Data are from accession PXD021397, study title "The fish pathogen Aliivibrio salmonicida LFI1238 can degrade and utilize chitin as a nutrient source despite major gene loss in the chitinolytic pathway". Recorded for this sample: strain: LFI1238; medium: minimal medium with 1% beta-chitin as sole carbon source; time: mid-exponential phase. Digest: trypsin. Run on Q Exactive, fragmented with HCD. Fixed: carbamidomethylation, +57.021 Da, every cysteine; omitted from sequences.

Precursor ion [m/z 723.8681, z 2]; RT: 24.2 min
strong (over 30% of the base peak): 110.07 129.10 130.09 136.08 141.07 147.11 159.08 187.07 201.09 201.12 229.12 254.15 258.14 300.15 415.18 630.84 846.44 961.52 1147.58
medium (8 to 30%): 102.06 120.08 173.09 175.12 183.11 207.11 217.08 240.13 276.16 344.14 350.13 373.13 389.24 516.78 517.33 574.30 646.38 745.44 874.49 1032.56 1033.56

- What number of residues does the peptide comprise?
  It has 13 residues.

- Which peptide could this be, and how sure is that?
  ADLDASEVEKLEK (99%)

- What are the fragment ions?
  102.06 E immonium
129.10 y1-H2O+
130.09 y1-NH3+
147.11 y1+
159.08 a2+
187.07 b2+
201.12 int. DL-CO
217.08 int. SE
229.12 int. DL
258.14 y2-H2O+
276.16 y2+
300.15 b3+
344.14 int. DLD
389.24 y3+
415.18 b4+
516.78 y9++
517.33 y4+
574.30 y10++
630.84 y11++
646.38 y5+
745.44 y6+
874.49 y7+
961.52 y8+
1032.56 y9+
1033.56 y9+ isotope
1147.58 y10+